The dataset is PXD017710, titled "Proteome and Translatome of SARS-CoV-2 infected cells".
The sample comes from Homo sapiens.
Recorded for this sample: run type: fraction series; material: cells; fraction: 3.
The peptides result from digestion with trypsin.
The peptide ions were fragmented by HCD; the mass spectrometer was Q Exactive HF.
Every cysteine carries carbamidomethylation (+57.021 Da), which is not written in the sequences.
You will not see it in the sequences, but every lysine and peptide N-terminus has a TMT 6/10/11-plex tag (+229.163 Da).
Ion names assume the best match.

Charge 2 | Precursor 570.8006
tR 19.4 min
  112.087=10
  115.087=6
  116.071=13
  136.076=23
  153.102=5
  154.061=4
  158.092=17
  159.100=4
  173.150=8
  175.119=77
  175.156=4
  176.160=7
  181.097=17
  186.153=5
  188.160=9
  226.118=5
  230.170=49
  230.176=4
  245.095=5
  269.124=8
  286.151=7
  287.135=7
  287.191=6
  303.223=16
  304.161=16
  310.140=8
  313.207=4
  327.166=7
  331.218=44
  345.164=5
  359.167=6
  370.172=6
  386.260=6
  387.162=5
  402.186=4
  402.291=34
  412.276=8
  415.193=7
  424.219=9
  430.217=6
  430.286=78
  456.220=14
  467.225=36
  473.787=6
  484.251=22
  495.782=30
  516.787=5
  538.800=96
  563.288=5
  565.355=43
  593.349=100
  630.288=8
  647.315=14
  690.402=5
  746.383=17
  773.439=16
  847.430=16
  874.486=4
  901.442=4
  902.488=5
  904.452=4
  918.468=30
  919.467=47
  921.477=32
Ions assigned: y1 +R = 175.119, y2 +E = 304.161, b1 +T = 331.218, b2 +V = 430.286, b3 +Y = 593.349, b4 +P = 690.402, y1-NH3 = 158.092, y2-H2O = 286.151, y2-NH3 = 287.135, y4-CH4SO = 484.251, y5-CH4SO = 647.315, y6-CH4SO = 746.383, b2-H2O = 412.276, b5-CH4SO = 773.439, b6-CH4SO = 902.488, a1 = 303.223, a2 = 402.291, a3 = 565.355, parent-CH4SO²⁺ = 538.800, int PM[Oxidation] = 245.095, R-NH3 immonium = 112.087, Y immonium = 136.076, intact tag = 230.170
Likeliest peptide: TVYPM[Oxidation]ER
Posterior probability: 99%
Mods: oxidation on M5; Calculated monoisotopic mass: 1139.5848 Da; Stretches of unproven order: none